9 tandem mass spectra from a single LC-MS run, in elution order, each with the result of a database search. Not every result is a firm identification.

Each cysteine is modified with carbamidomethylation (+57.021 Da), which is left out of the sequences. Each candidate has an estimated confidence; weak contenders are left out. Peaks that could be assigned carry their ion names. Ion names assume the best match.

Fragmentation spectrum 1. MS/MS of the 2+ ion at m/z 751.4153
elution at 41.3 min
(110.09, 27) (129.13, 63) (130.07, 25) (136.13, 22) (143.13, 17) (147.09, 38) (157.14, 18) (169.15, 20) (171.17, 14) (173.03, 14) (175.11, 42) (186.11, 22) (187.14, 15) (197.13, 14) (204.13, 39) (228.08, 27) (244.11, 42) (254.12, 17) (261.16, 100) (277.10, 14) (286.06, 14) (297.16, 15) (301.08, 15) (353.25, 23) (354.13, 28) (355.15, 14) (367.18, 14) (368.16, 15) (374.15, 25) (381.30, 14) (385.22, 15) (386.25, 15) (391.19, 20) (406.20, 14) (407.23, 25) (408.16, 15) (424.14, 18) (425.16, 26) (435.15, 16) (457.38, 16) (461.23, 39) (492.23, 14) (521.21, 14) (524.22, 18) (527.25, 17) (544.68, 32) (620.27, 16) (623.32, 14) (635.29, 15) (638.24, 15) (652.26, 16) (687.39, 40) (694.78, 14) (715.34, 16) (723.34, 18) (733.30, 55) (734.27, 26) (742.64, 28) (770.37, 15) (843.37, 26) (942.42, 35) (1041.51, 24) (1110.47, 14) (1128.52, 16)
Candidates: unknown

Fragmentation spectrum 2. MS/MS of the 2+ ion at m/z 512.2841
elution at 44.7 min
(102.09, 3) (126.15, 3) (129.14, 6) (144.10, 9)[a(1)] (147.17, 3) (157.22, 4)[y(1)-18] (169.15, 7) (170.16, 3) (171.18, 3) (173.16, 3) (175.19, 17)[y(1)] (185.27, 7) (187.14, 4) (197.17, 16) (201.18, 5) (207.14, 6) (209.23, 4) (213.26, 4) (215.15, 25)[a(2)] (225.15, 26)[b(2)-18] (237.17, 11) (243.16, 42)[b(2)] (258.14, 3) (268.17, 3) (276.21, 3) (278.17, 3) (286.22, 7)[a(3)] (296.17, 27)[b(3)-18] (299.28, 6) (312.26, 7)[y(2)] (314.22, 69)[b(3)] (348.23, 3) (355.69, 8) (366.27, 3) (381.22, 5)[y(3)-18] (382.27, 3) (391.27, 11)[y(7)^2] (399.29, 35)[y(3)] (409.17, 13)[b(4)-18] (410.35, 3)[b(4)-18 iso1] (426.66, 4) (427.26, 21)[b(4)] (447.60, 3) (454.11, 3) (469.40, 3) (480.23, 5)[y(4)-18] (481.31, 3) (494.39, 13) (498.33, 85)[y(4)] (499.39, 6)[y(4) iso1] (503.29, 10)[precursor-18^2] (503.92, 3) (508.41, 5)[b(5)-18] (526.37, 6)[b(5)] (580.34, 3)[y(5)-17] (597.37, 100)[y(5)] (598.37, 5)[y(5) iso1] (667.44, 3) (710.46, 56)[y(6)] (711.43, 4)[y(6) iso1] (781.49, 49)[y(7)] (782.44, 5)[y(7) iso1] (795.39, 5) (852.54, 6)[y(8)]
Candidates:
* [+42.0106]-EAALVVSHR: 80%
* none of these: 20%

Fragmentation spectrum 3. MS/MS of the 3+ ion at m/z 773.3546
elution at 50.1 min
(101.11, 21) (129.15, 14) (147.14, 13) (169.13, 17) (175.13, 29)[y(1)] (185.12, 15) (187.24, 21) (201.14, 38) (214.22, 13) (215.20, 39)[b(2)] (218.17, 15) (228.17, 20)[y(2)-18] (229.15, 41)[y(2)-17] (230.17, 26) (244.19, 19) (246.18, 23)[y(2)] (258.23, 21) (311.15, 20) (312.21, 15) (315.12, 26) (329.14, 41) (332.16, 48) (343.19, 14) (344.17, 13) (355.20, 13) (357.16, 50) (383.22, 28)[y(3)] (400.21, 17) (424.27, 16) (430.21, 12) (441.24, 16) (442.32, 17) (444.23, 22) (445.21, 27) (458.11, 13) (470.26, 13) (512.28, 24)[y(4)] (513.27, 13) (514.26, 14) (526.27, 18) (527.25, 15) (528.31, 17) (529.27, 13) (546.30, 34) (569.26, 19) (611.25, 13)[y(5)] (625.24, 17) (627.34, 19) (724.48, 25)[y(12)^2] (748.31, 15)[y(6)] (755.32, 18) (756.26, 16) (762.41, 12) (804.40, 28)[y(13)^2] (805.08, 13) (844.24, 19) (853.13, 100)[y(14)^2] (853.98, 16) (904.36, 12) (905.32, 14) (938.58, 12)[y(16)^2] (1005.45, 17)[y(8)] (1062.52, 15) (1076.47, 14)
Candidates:
* VDLDGNPCGELE[+14.0157]EQHVEHAR: 35%
* VDLDGNPCGE[+14.0157]LEEQHVEHAR: 25%
* VDLDGNPCGELEEQHVE[+14.0157]HAR: 20%
* VDLDGNPCGELEE[+14.0157]QHVEHAR: 5%
* none of these: 15%

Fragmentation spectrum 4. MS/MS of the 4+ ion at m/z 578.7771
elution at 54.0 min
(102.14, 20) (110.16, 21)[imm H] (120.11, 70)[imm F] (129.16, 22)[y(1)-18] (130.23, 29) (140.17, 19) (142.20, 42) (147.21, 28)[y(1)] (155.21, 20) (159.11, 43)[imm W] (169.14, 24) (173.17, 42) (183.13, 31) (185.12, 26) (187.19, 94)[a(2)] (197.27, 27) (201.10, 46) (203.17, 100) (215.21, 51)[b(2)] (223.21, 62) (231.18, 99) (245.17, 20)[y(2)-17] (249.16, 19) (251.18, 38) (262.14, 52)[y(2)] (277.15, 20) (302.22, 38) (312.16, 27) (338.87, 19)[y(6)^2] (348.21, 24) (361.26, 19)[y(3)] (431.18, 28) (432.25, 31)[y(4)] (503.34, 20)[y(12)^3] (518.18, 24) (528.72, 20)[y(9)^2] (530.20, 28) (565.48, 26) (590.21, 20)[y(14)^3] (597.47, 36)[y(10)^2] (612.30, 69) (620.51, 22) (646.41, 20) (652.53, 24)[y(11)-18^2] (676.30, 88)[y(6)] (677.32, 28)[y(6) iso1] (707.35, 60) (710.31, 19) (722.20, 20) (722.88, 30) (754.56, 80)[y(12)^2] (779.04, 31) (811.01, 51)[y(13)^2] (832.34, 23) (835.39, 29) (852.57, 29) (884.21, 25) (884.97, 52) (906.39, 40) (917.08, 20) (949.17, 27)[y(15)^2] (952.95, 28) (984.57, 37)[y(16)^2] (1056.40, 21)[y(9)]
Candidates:
* ITEAEFLWQHHQDPM[+15.9949]AVDK as its M+1 isotope: 99%

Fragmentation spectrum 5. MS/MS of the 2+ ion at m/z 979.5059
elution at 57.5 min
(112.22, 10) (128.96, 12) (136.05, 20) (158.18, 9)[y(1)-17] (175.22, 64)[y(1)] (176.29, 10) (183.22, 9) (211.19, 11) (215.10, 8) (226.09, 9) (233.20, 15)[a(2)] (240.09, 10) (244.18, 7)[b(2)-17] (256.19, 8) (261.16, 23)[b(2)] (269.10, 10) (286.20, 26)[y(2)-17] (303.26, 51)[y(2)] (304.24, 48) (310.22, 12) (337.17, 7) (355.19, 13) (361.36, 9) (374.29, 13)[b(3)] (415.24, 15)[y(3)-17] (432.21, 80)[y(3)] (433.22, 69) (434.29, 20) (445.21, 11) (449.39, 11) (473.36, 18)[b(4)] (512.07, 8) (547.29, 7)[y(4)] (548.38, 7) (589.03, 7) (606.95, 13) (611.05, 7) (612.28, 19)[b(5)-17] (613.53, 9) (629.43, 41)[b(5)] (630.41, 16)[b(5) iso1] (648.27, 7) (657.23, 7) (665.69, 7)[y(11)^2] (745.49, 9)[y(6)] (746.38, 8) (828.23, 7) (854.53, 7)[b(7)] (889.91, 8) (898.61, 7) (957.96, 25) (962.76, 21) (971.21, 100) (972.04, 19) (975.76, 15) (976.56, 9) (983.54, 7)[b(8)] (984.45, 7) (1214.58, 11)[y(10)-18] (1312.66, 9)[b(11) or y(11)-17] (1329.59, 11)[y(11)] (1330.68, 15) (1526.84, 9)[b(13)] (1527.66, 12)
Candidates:
* YPIVRPQETQ[+0.9840]VVDEQR: 65%
* YPIVRPQETQVVDEQ[+0.9840]R: 15%
* none of these: 20%

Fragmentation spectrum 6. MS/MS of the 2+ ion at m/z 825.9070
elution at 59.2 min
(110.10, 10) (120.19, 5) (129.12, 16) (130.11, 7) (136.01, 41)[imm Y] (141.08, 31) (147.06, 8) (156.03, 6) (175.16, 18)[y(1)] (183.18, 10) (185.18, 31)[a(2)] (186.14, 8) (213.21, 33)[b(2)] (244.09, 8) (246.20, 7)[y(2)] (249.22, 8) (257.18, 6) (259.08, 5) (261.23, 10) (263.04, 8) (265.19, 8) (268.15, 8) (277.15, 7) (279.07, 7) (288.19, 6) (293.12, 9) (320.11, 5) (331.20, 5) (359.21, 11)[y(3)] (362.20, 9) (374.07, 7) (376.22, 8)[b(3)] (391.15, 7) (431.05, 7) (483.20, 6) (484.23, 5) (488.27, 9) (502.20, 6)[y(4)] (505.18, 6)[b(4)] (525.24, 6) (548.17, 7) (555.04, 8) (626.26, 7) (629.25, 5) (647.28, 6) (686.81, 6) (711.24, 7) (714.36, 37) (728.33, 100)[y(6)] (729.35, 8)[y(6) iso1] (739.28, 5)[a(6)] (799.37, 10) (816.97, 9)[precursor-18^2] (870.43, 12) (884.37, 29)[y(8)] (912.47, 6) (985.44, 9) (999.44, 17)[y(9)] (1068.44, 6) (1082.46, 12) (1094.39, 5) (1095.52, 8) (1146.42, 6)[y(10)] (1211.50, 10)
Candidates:
* VLYEM[+15.9949]DGVPEE[+14.0157]LAR: 60%
* VLYEM[+15.9949]DGVPE[+14.0157]ELAR: 25%
* none of these: 15%

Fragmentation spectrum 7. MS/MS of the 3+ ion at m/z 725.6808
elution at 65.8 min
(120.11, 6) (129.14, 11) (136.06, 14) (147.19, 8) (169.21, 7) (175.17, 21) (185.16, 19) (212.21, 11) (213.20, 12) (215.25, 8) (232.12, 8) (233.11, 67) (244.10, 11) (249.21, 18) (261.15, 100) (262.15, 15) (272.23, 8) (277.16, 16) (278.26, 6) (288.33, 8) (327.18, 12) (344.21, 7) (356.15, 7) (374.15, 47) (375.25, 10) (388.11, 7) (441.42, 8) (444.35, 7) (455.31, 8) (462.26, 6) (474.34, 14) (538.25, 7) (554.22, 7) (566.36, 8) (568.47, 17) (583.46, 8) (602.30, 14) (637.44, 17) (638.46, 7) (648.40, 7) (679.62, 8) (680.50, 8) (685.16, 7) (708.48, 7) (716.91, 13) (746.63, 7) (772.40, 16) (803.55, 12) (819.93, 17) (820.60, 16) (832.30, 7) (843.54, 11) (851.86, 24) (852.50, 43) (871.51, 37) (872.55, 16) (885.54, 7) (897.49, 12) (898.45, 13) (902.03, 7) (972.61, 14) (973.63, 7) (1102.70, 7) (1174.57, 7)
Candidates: no peptide assigned

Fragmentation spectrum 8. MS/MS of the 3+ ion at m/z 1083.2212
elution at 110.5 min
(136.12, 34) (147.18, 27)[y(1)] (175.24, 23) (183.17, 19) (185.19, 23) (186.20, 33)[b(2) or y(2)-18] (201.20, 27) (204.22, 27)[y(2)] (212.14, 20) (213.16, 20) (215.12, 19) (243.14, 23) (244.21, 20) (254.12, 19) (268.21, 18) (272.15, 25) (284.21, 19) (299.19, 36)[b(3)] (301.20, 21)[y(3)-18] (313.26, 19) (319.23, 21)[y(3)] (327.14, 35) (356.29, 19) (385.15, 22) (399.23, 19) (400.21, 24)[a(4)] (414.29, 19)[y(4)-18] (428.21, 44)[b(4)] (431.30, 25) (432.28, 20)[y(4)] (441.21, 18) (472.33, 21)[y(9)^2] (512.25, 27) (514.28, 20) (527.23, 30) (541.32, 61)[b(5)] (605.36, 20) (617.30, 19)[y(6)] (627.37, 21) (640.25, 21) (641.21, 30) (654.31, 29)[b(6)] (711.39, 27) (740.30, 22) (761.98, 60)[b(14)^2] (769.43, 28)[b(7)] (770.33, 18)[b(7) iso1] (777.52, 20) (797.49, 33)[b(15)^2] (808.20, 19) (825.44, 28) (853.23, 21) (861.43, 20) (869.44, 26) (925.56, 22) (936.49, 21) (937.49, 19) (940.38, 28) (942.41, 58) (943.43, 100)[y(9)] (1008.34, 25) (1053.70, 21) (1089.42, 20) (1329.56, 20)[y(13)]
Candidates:
* ANLEIIDNPNDAELAIVLGESLPNDNALN[+0.9840]GK: 85%
* none of these: 15%

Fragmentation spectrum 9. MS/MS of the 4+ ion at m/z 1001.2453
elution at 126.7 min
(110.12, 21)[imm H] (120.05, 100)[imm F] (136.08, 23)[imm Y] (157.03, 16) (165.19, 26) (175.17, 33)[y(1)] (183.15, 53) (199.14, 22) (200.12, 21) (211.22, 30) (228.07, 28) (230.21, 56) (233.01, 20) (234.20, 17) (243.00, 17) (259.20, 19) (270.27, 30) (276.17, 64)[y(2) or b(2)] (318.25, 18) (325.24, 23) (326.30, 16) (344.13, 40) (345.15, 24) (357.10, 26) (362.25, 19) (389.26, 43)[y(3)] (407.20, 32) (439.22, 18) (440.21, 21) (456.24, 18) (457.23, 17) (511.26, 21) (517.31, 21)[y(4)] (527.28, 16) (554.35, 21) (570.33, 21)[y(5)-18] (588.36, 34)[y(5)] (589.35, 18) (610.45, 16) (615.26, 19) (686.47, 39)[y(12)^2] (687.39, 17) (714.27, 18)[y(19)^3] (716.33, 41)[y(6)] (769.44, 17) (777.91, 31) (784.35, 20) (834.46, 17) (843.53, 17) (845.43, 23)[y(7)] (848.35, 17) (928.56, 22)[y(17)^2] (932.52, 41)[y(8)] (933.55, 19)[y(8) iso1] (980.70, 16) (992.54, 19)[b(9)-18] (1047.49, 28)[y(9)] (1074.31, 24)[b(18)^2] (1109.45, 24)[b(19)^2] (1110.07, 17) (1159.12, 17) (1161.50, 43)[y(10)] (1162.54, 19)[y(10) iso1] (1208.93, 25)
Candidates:
* FQAAN[+0.9840]LQVHNIYAEYVHFADLNAPLNDSEQAQLTR: 20%
* FQAANLQVHN[+0.9840]IYAEYVHFADLNAPLNDSEQAQLTR: 15%
* FQ[+0.9840]AANLQVHNIYAEYVHFADLNAPLNDSEQAQLTR: 15%
* FQAANLQVHNIYAEYVHFADLNAPLNDSEQAQLTR as its M+1 isotope: 15%
* none of these: 35%

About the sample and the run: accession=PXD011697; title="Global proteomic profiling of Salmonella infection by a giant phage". The biological source of the sample is Salmonella phage SPN3US. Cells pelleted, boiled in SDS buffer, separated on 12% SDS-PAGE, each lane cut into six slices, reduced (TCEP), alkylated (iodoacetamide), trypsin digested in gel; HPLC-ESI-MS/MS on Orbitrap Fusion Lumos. Sample details: material: cells; medium: M9CA medium with glucose. The enzyme used for digestion was trypsin. Spectra from Orbitrap Fusion Lumos. The fragment scans are low resolution (about ±0.5 m/z).